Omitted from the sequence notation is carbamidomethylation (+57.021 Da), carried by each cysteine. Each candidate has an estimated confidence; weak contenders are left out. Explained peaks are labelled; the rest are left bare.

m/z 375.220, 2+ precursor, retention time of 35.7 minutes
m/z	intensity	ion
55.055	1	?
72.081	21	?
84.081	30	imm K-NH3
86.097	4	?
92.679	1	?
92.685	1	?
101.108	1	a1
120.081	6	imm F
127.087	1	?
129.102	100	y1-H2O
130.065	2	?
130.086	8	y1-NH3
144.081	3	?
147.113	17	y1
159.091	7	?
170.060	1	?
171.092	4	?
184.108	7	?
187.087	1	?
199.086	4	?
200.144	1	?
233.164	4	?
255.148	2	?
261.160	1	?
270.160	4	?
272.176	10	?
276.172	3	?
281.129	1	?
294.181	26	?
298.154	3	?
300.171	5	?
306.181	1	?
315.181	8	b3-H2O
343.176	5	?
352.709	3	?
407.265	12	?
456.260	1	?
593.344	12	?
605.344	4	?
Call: KGFAAAGK [60%]; another sequence or form [40%]
Observed mass: 748.425 Da

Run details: Experimental condition: method: data-dependent acquisition. Enzyme used for proteolysis: trypsin. Fragmented by HCD.